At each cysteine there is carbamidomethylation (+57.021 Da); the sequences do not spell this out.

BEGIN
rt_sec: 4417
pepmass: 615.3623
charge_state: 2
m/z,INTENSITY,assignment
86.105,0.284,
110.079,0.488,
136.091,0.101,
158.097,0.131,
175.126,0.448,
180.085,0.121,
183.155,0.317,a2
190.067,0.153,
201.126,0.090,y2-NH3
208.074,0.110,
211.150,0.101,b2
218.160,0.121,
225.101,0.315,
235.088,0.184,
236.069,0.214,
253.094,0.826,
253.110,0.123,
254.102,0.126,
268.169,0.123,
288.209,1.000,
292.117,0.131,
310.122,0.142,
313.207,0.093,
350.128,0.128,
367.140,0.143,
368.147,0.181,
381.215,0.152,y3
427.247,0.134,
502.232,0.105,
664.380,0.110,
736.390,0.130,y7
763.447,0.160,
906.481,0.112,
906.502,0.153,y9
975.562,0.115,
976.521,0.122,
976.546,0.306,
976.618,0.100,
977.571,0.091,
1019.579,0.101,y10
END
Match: LPIGLGQGLYAK (90%)
PTMs: none; Calculated mass: 1228.7180 Da; Error: -6.4 ppm; Intensity explained: 13%; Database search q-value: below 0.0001; Protein match: Chorismate synthase (aroC, P56122); Location: 217-228; Measured neutral mass: 1228.710 Da

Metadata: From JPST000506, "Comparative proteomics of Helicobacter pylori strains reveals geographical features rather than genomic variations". Conditions of this sample: organism: Helicobacter pylori. For digestion, trypsin was used.